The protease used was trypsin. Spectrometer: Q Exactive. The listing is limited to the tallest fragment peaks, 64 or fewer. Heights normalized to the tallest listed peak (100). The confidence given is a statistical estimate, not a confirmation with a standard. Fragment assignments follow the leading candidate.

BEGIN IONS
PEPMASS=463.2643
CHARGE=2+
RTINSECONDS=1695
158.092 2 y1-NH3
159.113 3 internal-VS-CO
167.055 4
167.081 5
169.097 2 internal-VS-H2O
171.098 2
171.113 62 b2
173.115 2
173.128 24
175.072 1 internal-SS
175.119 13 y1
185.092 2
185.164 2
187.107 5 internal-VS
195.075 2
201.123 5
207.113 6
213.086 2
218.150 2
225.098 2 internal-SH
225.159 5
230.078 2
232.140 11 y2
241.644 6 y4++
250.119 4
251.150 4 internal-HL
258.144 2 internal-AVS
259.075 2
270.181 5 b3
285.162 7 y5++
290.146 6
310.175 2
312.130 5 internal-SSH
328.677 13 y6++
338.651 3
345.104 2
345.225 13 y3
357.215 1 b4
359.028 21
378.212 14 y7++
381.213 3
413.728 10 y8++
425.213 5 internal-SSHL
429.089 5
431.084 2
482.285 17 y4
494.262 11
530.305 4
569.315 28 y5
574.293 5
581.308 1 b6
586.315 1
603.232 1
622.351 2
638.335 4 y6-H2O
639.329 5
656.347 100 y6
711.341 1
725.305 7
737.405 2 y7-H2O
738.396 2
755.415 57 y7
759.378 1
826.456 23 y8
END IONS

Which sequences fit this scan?
VAVSSHLGR (prob. 99%)

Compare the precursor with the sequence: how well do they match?
Error -0.1 ppm vs. calculated m/z 463.2643.

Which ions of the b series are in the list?
b2, b3, b4 and b6.

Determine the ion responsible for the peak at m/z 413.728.
The peak at m/z 413.728 is y8++: the last 8 residues (AVSSHLGR), charge 2+.